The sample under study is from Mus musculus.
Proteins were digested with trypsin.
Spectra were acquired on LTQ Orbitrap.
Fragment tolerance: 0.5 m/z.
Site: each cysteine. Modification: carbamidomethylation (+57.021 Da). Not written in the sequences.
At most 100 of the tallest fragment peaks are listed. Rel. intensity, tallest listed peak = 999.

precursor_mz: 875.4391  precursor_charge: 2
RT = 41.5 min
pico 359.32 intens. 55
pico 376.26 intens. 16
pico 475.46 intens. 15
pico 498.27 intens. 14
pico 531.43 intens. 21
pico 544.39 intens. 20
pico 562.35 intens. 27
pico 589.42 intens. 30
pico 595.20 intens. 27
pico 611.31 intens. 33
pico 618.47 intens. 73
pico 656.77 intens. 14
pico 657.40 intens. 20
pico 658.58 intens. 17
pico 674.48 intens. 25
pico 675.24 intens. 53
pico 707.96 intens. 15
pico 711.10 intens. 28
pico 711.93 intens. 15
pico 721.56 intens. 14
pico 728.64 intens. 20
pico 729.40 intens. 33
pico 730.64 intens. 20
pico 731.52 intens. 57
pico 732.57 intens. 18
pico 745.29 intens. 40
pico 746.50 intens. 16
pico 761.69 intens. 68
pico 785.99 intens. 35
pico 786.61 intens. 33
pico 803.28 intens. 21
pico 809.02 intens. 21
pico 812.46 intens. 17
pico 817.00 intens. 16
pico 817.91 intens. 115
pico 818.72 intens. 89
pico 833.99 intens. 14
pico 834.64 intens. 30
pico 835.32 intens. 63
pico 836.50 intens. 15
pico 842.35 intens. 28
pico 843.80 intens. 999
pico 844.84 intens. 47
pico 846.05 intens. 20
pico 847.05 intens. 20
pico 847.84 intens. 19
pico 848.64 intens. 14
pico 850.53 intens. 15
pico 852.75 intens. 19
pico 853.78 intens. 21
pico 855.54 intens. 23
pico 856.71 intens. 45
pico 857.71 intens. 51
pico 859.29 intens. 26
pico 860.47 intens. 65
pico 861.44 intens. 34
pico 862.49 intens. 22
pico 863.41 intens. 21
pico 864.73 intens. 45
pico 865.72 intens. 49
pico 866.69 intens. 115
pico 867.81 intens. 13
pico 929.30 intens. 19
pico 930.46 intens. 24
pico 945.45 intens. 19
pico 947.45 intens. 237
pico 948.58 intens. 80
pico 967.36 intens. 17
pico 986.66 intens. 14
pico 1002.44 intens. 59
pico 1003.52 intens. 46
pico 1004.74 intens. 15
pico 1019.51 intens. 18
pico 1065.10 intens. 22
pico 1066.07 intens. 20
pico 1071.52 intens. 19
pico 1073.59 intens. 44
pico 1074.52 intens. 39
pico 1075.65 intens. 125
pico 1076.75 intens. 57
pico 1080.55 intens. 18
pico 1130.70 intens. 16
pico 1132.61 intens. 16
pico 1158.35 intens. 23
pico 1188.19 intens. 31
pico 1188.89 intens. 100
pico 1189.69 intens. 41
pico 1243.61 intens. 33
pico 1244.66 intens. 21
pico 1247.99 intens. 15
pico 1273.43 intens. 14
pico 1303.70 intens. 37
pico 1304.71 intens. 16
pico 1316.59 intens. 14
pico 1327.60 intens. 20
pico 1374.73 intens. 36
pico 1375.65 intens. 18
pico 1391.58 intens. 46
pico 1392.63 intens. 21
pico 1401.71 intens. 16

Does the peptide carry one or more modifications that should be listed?
Yes, the peptide has oxidation on M3.

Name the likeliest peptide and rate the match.
DLM[Oxidation]ADLKSEISGDLAR, 99%

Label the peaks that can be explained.
mz,ion
359.32,y3
531.43,y5
618.47,y6
731.52,y7
860.47,y8
947.45,y9
1075.65,y10
1188.89,y11
1303.70,y12
817.91,y15^2
562.35,b5
675.24,b6
1391.58,b13
930.46,y9-17
544.39,b5-18
657.40,b6-18
1002.44,b9-17
866.69,precursor-18^2
732.57,y7 13C
861.44,y8 13C
948.58,y9 13C
1003.52,b9-17 13C
1076.75,y10 13C
1304.71,y12 13C
1392.63,b13 13C